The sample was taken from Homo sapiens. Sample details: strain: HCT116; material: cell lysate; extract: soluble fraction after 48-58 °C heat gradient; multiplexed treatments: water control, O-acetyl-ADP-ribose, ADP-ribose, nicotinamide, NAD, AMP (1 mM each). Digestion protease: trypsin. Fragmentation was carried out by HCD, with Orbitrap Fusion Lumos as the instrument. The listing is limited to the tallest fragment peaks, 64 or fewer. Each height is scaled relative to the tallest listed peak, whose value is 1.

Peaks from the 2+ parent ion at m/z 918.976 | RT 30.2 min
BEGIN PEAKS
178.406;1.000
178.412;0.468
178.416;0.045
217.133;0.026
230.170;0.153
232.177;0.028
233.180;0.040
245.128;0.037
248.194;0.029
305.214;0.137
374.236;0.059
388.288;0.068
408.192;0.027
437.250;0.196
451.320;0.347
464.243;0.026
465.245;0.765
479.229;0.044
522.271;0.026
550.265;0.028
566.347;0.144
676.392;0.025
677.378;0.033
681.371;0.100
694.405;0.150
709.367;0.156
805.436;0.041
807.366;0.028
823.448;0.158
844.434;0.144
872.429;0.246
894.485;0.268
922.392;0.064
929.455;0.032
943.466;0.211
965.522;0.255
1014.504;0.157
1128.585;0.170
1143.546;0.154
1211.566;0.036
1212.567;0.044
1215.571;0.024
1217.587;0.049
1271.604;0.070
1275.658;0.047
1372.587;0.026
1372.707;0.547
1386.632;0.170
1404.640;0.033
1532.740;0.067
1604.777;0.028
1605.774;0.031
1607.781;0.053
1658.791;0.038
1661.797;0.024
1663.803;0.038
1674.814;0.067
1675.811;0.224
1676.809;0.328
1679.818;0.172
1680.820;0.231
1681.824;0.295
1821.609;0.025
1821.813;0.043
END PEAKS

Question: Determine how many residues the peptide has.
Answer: Peptide length = 10 residues.

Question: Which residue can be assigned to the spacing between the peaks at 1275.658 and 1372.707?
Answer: Here the gap is 97.049, a match for proline (P) with its residue mass of 97.053.

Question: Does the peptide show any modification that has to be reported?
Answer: Yes: a TMTpro tag on the N-terminus, carbamidomethylation on C1 and a TMTpro tag on K10.

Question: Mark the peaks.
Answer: y1 +K[TMTpro] at 451.32 | y2 +D at 566.35 | y3 +Q at 694.41 | y4 +E at 823.45 | y5 +A at 894.49 | y6 +A at 965.52 | y7 +Y at 1128.59 | y8 +F at 1275.66 | y9 +P at 1372.71 | b1 +[TMTpro]-C[Carbamidomethyl] at 465.25 | b3 +PF at 709.37 | b4 +Y at 872.43 | b5 +A at 943.47 | b6 +A at 1014.50 | b7 +E at 1143.55 | b8 +Q at 1271.60 | b9 +D at 1386.63 | y3-H2O at 676.39 | y3-NH3 at 677.38 | y4-H2O at 805.44 | a1 at 437.25 | a3 at 681.37 | a4 at 844.43 | int. PF-CO at 217.13 | int. PF at 245.13 | int. PFY at 408.19 | int. PFYA at 479.23 | int. PFYAA at 550.27 | tag ion at 305.21

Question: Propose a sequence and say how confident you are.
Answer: [TMTpro]-C[Carbamidomethyl]PFYAAEQDK[TMTpro] (confidence 0.99)

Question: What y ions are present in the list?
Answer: y1, y2, y3, y4, y5, y6, y7, y8 and y9.

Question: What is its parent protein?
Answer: Heme oxygenase 2 (HMOX2, P30519), residues 265 to 274.

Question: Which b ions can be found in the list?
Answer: b1, b3, b4, b5, b6, b7, b8 and b9.

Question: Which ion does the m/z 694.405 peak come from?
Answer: The peak at m/z 694.405 comes from y3, that is, the last 3 residues (QDK), charge 1+.